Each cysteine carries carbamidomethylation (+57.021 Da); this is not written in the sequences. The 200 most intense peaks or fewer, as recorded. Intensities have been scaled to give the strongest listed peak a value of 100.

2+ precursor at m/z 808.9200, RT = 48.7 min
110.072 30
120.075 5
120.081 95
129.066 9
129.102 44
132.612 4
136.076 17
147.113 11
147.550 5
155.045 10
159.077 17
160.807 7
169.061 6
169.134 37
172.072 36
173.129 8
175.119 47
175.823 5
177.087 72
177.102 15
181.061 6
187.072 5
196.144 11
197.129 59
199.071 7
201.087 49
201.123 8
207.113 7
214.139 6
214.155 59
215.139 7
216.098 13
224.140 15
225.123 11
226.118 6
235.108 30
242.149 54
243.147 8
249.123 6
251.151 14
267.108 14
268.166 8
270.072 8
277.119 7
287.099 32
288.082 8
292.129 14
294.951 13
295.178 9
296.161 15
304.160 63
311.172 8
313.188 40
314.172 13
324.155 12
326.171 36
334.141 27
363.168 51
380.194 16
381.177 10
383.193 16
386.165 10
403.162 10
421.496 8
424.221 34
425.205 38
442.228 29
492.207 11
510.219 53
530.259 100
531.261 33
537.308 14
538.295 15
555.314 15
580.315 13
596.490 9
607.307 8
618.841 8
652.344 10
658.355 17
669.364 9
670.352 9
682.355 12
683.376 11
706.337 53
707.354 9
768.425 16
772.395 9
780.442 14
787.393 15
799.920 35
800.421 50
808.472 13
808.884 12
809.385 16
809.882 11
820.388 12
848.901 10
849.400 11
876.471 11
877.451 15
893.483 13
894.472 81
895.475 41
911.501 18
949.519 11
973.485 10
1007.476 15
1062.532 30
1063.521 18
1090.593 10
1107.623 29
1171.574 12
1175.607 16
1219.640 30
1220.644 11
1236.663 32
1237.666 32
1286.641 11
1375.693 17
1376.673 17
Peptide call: QLAELNKNPVEGFSA
Probability: 0.99
Elemental formula: C71H113N19O24 | Bonds covered: 11 of 14 | Protein match: Ubiquitin-conjugating enzyme E2 G1 (UBE2G1, P62253) | Location: 13-27 | Organism: Homo sapiens | Stretches of unproven order: Q1-L2, P9-V10, S14-A15
Interpreted peaks: 177.09 y2, 324.16 y3, 381.18 y4, 510.22 y5, 706.34 y7, 820.39 y8, 1062.53 y10, 1175.61 y11, 1375.69 y13, 242.15 b2, 313.19 b3, 442.23 b4, 555.31 b5, 669.36 b6, 911.50 b8, 1107.62 b10, 1236.66 b11, 618.84 b11(2+), 159.08 y2-H2O, 363.17 y4-H2O, 492.21 y5-H2O, 1286.64 y12-H2O, 224.14 b2-H2O, 225.12 b2-NH3, 295.18 b3-H2O, 296.16 b3-NH3, 424.22 b4-H2O, 425.21 b4-NH3, 537.31 b5-H2O, 538.30 b5-NH3, 780.44 b7-NH3, 893.48 b8-H2O, 894.47 b8-NH3, 1090.59 b10-NH3, 1219.64 b11-NH3, 214.16 a2, 799.92 parent-H2O(2+), 800.42 parent-NH3(2+), 169.06 internal-EG-H2O, 169.13 internal-PV-CO, 187.07 internal-EG, 197.13 internal-PV, 201.09 internal-AE, 207.11 internal-FS-CO, 235.11 internal-FS, 243.15 internal-NK, 292.13 internal-GFS, 311.17 internal-NPV, 314.17 internal-LAE, 326.17 internal-PVE, 334.14 internal-EGF, 383.19 internal-PVEG, 530.26 internal-PVEGF, 120.08 immonium F, 531.26 internal-PVEGF isotope, 895.48 b8-NH3 isotope, 1220.64 b11-NH3 isotope, 1237.67 b11 isotope

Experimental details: In terms of species, the sample is from Homo sapiens. Tandem mass spectra were obtained by HCD.